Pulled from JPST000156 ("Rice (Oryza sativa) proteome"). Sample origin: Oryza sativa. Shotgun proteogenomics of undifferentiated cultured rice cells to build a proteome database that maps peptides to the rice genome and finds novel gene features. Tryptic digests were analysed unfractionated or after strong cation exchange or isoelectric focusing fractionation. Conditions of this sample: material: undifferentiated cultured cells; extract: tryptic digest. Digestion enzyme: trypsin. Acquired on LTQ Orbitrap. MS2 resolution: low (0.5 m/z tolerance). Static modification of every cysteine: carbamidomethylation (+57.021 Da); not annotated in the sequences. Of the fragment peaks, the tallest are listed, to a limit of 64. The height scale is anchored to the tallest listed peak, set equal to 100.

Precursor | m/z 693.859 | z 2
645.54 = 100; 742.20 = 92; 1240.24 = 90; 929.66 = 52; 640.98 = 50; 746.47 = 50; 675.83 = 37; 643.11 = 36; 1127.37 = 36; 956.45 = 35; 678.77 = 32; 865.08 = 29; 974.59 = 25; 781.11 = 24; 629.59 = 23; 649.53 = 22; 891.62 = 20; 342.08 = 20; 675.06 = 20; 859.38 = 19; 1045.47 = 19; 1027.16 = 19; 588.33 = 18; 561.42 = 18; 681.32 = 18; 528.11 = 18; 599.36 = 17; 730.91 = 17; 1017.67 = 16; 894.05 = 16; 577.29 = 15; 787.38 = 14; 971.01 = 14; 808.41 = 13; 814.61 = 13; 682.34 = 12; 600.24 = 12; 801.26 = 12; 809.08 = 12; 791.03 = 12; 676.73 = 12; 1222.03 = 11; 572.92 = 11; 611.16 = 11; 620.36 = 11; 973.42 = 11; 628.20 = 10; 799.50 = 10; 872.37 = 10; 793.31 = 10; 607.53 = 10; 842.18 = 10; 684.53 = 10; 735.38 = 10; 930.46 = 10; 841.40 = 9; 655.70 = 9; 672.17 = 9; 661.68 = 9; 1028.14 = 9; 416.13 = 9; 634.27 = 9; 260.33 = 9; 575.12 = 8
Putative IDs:
- (+42.01)-AEVADLTGDGGVLK (prob. 0.99)
Elemental formula: C59H99N15O23
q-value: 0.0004
Source protein: peptidylprolyl isomerase (Os05g0458100, A0A0P0WNC9)
Location: 2-15
Species: Oryza sativa
Residues whose order the peaks leave open: A1-E2, D9-G10, G11-V12, L13-K14
Ion assignments:
260.33,y2
342.08,b3
416.13,y4
528.11,b5
572.92,y12(2+)
588.33,y6
628.20,y7-NH3 or y13-H2O(2+)
640.98,b6
645.54,y7
742.20,b7
746.47,y8
799.50,b8
841.40,y9-H2O
859.38,y9
974.59,y10
1045.47,y11
1127.37,b12